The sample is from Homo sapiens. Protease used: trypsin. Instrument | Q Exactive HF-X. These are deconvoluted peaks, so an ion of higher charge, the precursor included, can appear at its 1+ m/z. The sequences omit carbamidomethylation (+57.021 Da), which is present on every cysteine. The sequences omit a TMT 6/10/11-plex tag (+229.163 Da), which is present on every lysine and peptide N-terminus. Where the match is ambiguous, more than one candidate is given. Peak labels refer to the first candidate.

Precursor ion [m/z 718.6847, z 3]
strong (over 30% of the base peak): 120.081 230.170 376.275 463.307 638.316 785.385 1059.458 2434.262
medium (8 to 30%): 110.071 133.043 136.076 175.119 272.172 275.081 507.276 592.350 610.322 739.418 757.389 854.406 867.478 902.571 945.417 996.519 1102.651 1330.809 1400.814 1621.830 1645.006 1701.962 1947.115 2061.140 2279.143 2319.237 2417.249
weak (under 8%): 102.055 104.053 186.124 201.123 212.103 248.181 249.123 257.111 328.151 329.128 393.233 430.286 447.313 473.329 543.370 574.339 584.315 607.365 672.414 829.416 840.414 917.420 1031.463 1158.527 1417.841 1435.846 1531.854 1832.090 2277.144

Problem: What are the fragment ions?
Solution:
  376.275 y1
  463.307 y2
  592.350 y3
  739.418 y4
  867.478 y6
  996.519 y7
  393.233 b1
  507.276 b3
  638.316 b4
  785.385 b5
  945.417 b6
  1059.458 b7
  1158.527 b8
  574.339 y3-H2O
  610.322 a4
  757.389 a5
  917.420 a6
  1031.463 a7
  275.081 int. CN
  102.055 imm. E
  104.053 imm. M
  120.081 imm. F
  133.043 imm. C(cam)
  136.076 imm. Y
  230.170 tag ion

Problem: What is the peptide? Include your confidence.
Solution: YGGMFCNVEGAFESK
How sure: 99%